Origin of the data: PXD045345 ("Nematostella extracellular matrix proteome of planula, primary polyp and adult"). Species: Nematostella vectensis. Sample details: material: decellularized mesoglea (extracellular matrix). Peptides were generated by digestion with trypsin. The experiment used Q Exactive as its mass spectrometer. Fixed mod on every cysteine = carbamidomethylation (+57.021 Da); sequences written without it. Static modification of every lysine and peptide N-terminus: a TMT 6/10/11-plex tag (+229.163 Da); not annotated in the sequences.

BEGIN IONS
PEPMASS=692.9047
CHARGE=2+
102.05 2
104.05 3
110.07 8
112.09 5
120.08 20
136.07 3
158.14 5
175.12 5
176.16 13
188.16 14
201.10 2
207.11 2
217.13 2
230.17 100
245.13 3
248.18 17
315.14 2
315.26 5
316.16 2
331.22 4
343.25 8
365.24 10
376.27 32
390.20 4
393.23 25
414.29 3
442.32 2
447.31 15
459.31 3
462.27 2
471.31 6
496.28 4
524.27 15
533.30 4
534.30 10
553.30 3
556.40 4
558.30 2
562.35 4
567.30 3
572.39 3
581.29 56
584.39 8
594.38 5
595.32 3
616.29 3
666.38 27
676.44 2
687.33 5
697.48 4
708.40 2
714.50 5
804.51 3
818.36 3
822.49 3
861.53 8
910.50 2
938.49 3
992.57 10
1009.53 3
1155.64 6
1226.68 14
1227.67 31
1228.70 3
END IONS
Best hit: YMGIPFAK
Chance of being right: 98%
Monoisotopic mass: 1383.7990 Da; Precursor error: -3.0 ppm; Bonds covered: 6 of 7; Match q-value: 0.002; Observed mass: 1383.795 Da
Ion assignments: 104.05 [immonium M] | 120.08 [immonium F] | 136.07 [immonium Y] | 230.17 [whole tag] | 316.16 [internal-PFA] | 365.24 [a1+] | 376.27 [y1+] | 393.23 [b1+] | 447.31 [y2+] | 496.28 [a2+] | 524.27 [b2+] | 553.30 [a3+] | 581.29 [b3+] | 594.38 [y3+] | 804.51 [y5+] | 861.53 [y6+] | 910.50 [a6+] | 938.49 [b6+] | 992.57 [y7+] | 1009.53 [b7+]